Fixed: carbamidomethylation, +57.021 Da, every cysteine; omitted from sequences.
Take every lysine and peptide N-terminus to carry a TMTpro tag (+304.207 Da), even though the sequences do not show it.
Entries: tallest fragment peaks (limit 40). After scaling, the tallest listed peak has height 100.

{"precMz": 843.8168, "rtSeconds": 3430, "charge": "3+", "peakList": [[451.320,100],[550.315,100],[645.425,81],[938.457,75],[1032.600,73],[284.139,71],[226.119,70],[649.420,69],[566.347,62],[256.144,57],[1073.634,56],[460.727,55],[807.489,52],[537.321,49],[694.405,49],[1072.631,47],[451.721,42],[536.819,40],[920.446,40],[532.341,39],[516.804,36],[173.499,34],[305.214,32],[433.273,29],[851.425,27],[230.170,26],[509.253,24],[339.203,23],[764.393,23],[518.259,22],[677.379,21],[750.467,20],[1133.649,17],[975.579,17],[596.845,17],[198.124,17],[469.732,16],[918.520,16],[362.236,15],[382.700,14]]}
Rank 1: QVLPSGVSHFTPPQTPTK (confidence 0.99)
PTMs: only the fixed ones
Theoretical neutral mass: 2528.4248 Da
Explained intensity: 35%
Species: Rattus norvegicus
Observed mass: 2528.429 Da
Stretches of unproven order: P4-S8, H9-T11, P13-Q14, P16-T17
Fragment annotation: y1 451.320, b3 645.425, y3 649.420, b8 13C 1073.634, y7^2 13C 537.321, b8 1072.631, y7^2 536.819, b2 532.341, cleaved tag 305.214, b1 433.273, y4 750.467, y6 975.579

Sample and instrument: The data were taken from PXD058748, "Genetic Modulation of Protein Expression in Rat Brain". Sample source (organism): Rattus norvegicus. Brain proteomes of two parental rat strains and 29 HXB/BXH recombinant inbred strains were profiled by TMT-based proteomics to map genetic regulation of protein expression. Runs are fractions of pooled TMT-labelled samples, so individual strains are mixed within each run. Sample details: material: whole brain. Proteolytic enzyme: trypsin. Instrument: Orbitrap Fusion (fragmentation by HCD).